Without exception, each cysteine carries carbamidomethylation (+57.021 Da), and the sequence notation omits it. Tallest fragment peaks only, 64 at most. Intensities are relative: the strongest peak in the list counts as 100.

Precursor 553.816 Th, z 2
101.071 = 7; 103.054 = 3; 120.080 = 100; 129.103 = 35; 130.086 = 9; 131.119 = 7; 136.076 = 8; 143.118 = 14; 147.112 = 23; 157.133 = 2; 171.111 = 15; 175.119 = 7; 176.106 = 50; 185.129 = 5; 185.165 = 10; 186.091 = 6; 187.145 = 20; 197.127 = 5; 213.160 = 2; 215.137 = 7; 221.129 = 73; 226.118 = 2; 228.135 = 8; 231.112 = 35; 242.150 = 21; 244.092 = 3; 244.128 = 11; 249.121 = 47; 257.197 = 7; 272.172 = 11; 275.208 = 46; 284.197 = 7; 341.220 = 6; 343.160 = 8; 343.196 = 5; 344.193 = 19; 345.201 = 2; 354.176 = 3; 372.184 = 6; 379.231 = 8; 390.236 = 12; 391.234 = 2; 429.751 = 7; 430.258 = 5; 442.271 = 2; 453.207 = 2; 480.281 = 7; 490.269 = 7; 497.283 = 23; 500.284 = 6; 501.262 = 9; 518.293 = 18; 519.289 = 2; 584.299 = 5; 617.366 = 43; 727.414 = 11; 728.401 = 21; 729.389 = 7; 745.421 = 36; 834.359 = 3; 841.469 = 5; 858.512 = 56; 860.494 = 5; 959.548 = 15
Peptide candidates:
1) FTLQVQDKK (firm)
Mods: none; Molecular formula: C50H83N13O15; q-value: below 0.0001; Stretches of unproven order: none
Peak annotations: 101.071 (Q immonium); 120.080 (F immonium); 129.103 (y1-H2O); 130.086 (y1-NH3); 147.112 (y1); 221.129 (a2); 228.135 (internal QV); 231.112 (b2-H2O); 242.150 (internal LQ); 244.092 (internal QD); 244.128 (internal DK); 249.121 (b2); 257.197 (y2-H2O); 275.208 (y2); 341.220 (internal LQV); 343.160 (internal VQD); 343.196 (internal TLQ); 344.193 (b3-H2O); 390.236 (y3); 429.751 (y7++); 480.281 (y8++); 490.269 (b4); 500.284 (y4-H2O); 501.262 (y4-NH3); 518.293 (y4); 617.366 (y5); 727.414 (y6-H2O); 728.401 (y6-NH3); 745.421 (y6); 841.469 (y7-NH3); 858.512 (y7); 959.548 (y8)

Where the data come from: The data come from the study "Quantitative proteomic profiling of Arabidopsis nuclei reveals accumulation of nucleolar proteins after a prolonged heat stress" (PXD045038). The biological material was derived from Arabidopsis thaliana. Sample details: strain: Col-0; material: seedling nuclei; time: 15-day-old seedlings; medium: MS medium with 1% sucrose; extract: nuclear protein extract. The peptides result from digestion with trypsin. Measurements were performed with Q Exactive Plus as the instrument.